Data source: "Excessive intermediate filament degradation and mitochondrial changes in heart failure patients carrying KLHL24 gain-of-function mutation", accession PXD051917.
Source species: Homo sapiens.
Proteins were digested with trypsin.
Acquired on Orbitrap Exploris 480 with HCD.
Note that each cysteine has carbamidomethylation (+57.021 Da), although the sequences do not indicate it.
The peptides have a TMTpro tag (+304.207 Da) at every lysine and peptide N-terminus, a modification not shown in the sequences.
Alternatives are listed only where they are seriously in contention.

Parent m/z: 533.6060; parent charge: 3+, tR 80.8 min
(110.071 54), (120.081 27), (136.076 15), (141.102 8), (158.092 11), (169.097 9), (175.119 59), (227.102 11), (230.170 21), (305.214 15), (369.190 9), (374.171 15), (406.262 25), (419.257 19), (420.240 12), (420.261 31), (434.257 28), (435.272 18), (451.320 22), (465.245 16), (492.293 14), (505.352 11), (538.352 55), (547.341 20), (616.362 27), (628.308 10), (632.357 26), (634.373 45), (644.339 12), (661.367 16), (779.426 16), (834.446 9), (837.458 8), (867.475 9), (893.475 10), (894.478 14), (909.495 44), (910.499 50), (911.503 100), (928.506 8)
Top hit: CYHNLDAFVR, probability 99%
Modifications: only the fixed ones | Formula: C65[13C]7H108N18[15N]2O19S | Theoretical neutral mass: 1597.7996 Da | Mass error: -2.1 ppm | Bonds covered: 5 of 9 | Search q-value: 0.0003 | Residues whose order the peaks leave open: N4-D6, A7-V9
Peak labels:
110.07: Imm-H
120.08: Imm-F
136.08: Imm-Y
158.09: y1-NH3
175.12: y1
305.21: whole tag
465.25: b1
492.29: y4
628.31: b2
834.45: y7